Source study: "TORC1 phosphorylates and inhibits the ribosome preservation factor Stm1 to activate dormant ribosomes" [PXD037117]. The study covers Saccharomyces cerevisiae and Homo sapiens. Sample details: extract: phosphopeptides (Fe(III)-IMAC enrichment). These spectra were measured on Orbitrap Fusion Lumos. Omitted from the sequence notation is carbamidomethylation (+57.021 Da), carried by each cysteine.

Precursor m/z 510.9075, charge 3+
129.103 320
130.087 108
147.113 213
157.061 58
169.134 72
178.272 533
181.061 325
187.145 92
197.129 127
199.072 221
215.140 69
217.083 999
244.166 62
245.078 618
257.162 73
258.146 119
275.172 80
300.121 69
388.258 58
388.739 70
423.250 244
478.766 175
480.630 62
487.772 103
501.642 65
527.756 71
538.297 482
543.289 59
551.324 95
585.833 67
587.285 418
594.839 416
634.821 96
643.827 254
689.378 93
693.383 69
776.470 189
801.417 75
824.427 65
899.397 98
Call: DELTES(ph)PKYIQK - confident
Elemental formula: C64H104N15O26P | Calculated mass: 1529.7015 Da | Error: -0.5 ppm | Backbone bonds with an ion: 7 of 11 | Residues whose order the peaks leave open: D1-E2, T4-S6, P7-K8
Identified fragments:
- 129.10: y(1)-H2O+
- 130.09: y(1)-NH3+
- 147.11: y(1)+
- 187.15: int LT-CO
- 197.13: int LT-H2O
- 215.14: int LT
- 217.08: a(2)+
- 245.08: b(2)+
- 257.16: y(2)-H2O+
- 258.15: y(2)-NH3+
- 275.17: y(2)+
- 388.26: y(3)+
- 388.74: y(6)++
- 423.25: y(7)-H3PO4++
- 487.77: y(8)-H3PO4++
- 527.76: y(8)-H2O++
- 538.30: y(9)-H3PO4++
- 551.32: y(4)+
- 587.29: y(9)++
- 594.84: y(10)-H3PO4++
- 634.82: y(10)-H2O++
- 643.83: y(10)++
- 776.47: y(6)+